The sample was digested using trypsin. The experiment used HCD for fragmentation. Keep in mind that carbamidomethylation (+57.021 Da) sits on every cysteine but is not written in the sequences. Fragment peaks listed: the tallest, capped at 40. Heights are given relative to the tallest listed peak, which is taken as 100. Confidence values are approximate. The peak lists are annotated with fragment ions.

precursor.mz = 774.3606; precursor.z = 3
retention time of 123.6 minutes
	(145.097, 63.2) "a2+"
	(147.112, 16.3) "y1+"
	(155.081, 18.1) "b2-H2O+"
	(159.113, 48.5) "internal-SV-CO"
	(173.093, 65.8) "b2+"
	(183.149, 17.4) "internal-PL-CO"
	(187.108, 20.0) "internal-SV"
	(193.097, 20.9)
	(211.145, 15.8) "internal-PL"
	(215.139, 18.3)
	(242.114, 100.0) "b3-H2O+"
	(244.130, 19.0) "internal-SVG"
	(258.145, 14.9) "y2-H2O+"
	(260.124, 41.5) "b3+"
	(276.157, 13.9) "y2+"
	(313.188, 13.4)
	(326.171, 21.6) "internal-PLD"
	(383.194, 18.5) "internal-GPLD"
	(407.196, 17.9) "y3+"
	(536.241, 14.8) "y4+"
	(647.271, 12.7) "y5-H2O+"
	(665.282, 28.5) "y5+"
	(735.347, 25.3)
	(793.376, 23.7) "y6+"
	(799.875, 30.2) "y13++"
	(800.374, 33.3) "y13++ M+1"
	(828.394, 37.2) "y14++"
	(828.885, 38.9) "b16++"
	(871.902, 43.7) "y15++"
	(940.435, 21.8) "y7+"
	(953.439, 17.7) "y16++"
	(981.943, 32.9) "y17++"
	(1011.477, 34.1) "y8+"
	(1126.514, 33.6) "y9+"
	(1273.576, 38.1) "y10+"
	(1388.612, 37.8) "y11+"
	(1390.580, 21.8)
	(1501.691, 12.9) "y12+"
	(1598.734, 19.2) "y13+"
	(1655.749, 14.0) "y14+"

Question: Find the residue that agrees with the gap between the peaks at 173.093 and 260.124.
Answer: The residue matching the gap of 87.031 is serine (S), residue mass 87.032.

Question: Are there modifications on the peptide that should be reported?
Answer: The answer is no.

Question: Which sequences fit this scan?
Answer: TASVGYSGPLDFDAFKEEMEK
Chance of being right: 0.99

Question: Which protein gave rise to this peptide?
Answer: Two-component system response regulator (B9G79_11315, A0A1Z3N9F3, Bdellovibrio bacteriovorus), residues 404 to 424 (not unique: other genes encoding it, 2).